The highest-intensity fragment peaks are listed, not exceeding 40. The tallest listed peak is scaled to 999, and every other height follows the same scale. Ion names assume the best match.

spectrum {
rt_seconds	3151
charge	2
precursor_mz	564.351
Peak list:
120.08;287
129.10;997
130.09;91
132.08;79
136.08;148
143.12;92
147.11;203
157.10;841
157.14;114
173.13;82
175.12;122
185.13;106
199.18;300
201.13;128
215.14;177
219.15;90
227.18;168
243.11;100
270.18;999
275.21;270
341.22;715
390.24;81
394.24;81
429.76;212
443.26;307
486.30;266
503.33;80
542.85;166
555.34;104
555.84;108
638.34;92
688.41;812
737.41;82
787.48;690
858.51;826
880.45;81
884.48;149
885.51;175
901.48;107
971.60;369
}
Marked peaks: 147.11 -> y1 +K, 275.21 -> y2 +K, 390.24 -> y3 +D, 503.33 -> y4 +L, 688.41 -> y6 +GQ, 787.48 -> y7 +V, 394.24 -> y7++, 858.51 -> y8 +A, 429.76 -> y8++, 971.60 -> y9 +L, 486.30 -> y9++, 157.10 -> b1 +[Carbamyl]-I, 270.18 -> b2 +L, 341.22 -> b3 +A, 130.09 -> y1-NH3, 129.10 -> a1, 555.34 -> precursor-H2O++, 555.84 -> precursor-NH3++, 157.14 -> internal LA-CO, 185.13 -> internal LA
Putative peptide: [Carbamyl]-ILAVGQLDKK (confidence 0.90)
Formula: C50H90N14O15 | Calculated monoisotopic mass: 1126.6710 Da | Matched intensity: 73% | Protein: Large ribosomal subunit protein uL15 (rplO, A0AB35G061) | Location: 109-118 | Measured neutral mass: 1126.687 Da

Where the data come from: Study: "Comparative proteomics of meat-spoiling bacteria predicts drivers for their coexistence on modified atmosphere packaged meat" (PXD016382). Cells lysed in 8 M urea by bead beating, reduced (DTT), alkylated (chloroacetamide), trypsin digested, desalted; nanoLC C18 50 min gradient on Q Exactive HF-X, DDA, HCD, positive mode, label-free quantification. The sample: material: bacterial cells; medium: meat simulation medium; time: exponential growth phase. Digestion was done with trypsin. The spectra come from Q Exactive HF-X, and fragmentation was by HCD.